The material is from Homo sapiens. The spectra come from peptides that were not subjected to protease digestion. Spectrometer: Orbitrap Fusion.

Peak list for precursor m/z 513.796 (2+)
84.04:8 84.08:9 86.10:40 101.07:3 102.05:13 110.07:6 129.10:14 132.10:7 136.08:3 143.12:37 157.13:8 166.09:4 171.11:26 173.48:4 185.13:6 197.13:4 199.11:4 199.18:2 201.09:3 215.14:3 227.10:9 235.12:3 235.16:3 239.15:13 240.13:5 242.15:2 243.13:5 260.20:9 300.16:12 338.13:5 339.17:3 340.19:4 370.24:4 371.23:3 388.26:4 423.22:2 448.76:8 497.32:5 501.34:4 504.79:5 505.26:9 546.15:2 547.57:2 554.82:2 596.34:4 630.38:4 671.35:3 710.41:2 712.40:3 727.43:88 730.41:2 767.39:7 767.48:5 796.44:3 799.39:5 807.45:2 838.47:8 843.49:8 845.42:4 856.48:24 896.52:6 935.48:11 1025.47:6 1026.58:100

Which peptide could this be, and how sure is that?
1. GLEPEIQKL (prob. 99%)

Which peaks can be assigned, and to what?
84.04 [immonium E-18] | 84.08 [immonium K-17] | 86.10 [immonium L/I] | 101.07 [immonium Q] | 102.05 [immonium E] | 132.10 [y1] | 143.12 [a2] | 171.11 [b2] | 199.11 [internal EP-28] | 215.14 [internal LE-28] | 227.10 [internal EP] | 242.15 [internal IQ] | 243.13 [internal LE] | 260.20 [y2] | 300.16 [b3] | 340.19 [internal LEP] | 370.24 [y3-18] | 371.23 [y3-17] | 388.26 [y3] | 501.34 [y4] | 504.79 [prec-18^2] | 596.34 [internal PEIQK] | 630.38 [y5] | 710.41 [y6-17] | 727.43 [y6] | 767.39 [b7] | 838.47 [y7-18] | 856.48 [y7] | 1026.58 [prec]
Likely co-fragmented peptide: ALLKVNQEL (2+, m/z 514.31): 185.13 [b2] | 730.41 [y6] | 767.48 [b7] | 843.49 [y7] | 896.52 [b8]